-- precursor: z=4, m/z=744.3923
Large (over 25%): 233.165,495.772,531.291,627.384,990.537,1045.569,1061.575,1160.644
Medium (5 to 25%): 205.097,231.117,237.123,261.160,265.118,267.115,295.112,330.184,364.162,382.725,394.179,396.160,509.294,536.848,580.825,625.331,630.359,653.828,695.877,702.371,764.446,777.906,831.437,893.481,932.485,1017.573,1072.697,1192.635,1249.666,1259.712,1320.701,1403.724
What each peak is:
205.097,int. FG
231.117,int. MV
233.165,a2
237.123,int. TY-CO
261.160,b2
265.118,int. TY
267.115,int. YM-CO
295.112,int. YM
330.184,int. MVV
364.162,int. PEH
382.725,y6++
394.179,int. YMV
396.160,int. TYM
495.772,y8++
531.291,y9++
580.825,y10++
625.331,b11++
627.384,y5
630.359,y11++
695.877,y12++
702.371,b13-H2O++
764.446,y6
831.437,b7
893.481,y7
932.485,b8
990.537,y8
1017.573,a9
1045.569,b9
1061.575,y9
1160.644,y10
1192.635,b10
1249.666,b11
1259.712,y11
1320.701,b12
1403.724,b13-H2O
Putative peptide: IFTTRPDTLFGATYMVVAPEHPLLER, 0.99
Molecular formula: C137H212N34O38S; Calculated monoisotopic mass: 2973.5422 Da; Matched intensity: 93%; Cleavages seen: 15 of 25; From protein: Leucine--tRNA ligase (leuS, Q1D544); Neutral mass: 2973.540 Da

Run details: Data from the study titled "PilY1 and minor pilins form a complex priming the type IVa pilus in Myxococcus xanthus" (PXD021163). Sample from Myxococcus xanthus DK 1622. Recorded for this sample: strain: DK1622 derivative. Enzyme: trypsin. Mass spectrometer used: Q Exactive.